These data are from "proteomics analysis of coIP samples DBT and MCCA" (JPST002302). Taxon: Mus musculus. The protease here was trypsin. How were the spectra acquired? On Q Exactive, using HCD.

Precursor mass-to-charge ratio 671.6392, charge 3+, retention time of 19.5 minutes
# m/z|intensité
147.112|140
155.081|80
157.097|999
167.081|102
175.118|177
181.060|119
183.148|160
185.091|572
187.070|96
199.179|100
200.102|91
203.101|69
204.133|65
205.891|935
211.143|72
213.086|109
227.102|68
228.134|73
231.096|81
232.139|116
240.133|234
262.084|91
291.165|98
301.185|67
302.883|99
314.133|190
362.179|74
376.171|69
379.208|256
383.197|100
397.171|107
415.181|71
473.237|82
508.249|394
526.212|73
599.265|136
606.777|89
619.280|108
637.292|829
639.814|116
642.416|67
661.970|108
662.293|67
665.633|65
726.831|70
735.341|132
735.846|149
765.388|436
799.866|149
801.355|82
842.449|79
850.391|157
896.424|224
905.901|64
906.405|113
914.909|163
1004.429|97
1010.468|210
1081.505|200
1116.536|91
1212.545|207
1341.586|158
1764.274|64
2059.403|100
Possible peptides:
#1 [+26.0157]-SAETEKEMANMKEEFGR | fairly high
Mods: an acetaldehyde adduct on the N-terminus
Theoretical neutral mass: 2011.8979 Da
Bond coverage: 15 of 16
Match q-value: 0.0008
Protein match: Myosin-6 (Myh6, Q02566)
Location: 844-860
Protein's organism: Mus musculus
Observed mass: 2011.896 Da
Ion assignments: {"157.10": "a2", "167.08": "b2-H2O", "175.12": "y1", "185.09": "b2", "203.10": "int. ET-CO", "213.09": "int. ET-H2O", "231.10": "int. ET", "232.14": "y2", "314.13": "b3", "362.18": "y3-NH3", "379.21": "y3", "383.20": "y6²⁺", "397.17": "b4-H2O", "415.18": "b4", "508.25": "y4", "526.21": "b5-H2O", "606.78": "y10²⁺", "619.28": "y5-H2O", "637.29": "y5", "662.29": "y11-H2O²⁺", "665.63": "precursor-H2O³⁺", "726.83": "y12-NH3²⁺", "735.34": "y12²⁺", "735.85": "y12²⁺ isotope", "765.39": "y6", "799.87": "y13²⁺", "801.36": "b7", "850.39": "y14²⁺", "896.42": "y7", "905.90": "y15-H2O²⁺", "906.41": "y15-NH3²⁺", "914.91": "y15²⁺", "1010.47": "y8", "1081.51": "y9", "1212.55": "y10", "1341.59": "y11"}